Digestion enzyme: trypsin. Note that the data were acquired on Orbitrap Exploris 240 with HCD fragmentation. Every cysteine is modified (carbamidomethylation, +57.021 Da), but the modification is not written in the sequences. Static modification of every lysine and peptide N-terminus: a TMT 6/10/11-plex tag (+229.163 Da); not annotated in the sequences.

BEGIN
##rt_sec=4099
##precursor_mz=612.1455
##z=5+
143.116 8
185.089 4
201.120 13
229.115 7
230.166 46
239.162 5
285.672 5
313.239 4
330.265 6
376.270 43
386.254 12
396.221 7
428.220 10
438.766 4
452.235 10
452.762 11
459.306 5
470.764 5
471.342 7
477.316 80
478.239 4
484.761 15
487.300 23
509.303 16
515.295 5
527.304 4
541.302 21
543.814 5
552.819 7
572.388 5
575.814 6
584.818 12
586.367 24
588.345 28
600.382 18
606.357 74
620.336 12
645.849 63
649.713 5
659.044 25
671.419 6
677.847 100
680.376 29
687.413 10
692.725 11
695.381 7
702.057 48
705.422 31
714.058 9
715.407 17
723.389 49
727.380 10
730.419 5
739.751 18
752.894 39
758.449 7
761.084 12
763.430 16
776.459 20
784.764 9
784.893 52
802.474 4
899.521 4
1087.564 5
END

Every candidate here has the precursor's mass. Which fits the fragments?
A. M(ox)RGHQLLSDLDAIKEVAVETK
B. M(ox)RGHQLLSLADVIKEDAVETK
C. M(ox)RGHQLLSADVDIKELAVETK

Selected: C, M(ox)RGHQLLSADVDIKELAVETK. The number of matched b and y ions is 13 for A, 13 for B and 20 for C.

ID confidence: confident, 99%
Peak labels:
- 376.270: y1
- 477.316: y2
- 239.162: y2(2+)
- 606.357: y3
- 705.422: y4
- 776.459: y5
- 802.474: y10(2+)
- 727.380: b4
- 428.220: b5(2+)
- 484.761: b6(2+)
- 541.302: b7(2+)
- 584.818: b8(2+)
- 620.336: b9(2+)
- 677.847: b10(2+)
- 452.235: b10(3+)
- 784.893: b12(2+)
- 680.376: b14(3+)
- 723.389: b15(3+)
- 761.084: b16(3+)
- 784.764: b17(3+)
- 459.306: y2-H2O
- 588.345: y3-H2O
- 687.413: y4-H2O
- 758.449: y5-H2O
- 575.814: b8-H2O(2+)
- 201.120: int. LS
- 229.115: int. DI
- 471.342: int. IK
- 487.300: int. KE
- 586.367: int. DIK
- 600.382: int. IKE
- 671.419: int. KELA
- 715.407: int. DIKE
- 230.166: tag ion